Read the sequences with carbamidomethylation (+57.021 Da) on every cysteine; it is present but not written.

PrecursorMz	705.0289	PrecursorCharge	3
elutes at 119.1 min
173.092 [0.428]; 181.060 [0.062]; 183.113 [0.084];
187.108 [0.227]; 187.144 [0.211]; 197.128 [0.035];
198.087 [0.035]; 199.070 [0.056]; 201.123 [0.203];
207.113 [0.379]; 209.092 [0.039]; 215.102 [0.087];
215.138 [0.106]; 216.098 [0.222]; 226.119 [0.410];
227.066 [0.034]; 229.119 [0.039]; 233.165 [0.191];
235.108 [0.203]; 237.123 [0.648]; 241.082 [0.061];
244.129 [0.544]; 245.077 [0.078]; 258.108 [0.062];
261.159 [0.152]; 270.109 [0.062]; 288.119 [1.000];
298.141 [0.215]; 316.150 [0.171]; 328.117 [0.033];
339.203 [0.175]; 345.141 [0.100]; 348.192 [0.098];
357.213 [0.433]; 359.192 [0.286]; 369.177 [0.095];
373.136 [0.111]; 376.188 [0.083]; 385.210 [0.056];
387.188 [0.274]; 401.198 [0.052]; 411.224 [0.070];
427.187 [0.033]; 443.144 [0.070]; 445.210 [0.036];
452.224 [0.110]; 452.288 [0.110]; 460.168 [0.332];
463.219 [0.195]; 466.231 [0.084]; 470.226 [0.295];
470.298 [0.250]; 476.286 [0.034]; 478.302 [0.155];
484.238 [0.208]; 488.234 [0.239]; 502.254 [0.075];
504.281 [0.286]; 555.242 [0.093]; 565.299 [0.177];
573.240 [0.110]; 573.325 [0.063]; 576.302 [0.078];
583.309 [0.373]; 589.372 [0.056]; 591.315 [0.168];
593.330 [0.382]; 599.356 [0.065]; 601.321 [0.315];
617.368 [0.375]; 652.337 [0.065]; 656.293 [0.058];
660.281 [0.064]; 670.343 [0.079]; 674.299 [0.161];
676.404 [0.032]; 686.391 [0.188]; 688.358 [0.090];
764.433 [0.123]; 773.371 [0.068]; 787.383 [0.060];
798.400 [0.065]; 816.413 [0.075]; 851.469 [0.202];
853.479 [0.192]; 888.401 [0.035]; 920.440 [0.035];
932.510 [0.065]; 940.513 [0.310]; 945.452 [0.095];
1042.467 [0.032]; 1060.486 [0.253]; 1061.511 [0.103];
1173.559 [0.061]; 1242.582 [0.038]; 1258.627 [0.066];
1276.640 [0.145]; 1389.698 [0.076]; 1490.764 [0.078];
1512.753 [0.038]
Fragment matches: b2 = 173.092; y2 = 237.123; b3-H2O = 270.109; b3 = 288.119; int(DVT-H2O) = 298.141; int(DVT) = 316.150; int(SQE) = 345.141; int(ISF) = 348.192; int(IDK) = 357.213; a4 = 359.192; b4-H2O = 369.177; int(QED) = 373.136; int(FID) = 376.188; b4 = 387.188; int(SQED) = 460.168; int(DISF) = 463.219; b5-H2O = 470.226; int(IDKL) = 470.298; y4 = 478.302; b5 = 488.234; int(FIDK) = 504.281; a6 = 573.325; y5-NH3 = 576.302; b6-H2O = 583.309; y5 = 593.330; b6 = 601.321; b7-H2O = 670.343; b7 = 688.358; b8-H2O = 798.400; b8 = 816.413; y7 = 853.479; y8 = 940.513; b9 = 945.452; b10-H2O = 1042.467; b10 = 1060.486; b11 = 1173.559; b12-H2O = 1242.582; y13 = 1512.753
Peptide call: TADVTLSQEDISFIDKLFA (0.99)
Formula: C95H149N21O33 | Precursor error: +1.0 ppm | Protein: Aldo-keto reductase IolS (iolS, P46336) | Organism: Bacillus subtilis | Residues the ladder does not order: T1-A2, F13-I14, K16-L17, F18-A19

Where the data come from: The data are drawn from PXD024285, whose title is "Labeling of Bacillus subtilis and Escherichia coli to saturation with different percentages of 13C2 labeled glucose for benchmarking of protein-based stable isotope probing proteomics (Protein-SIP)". The study's record names Escherichia coli and Bacillus subtilis subsp. subtilis 6051-HGW. Recorded for this sample: strain: ATCC 6051; material: cells; medium: Bacillus minimal medium with glucose; treatment: glucose-2-13C labeling; dose: 0% 13C2 glucose (natural abundance). Digestion: trypsin. Fragment spectra were generated by HCD and measured on Q Exactive Plus.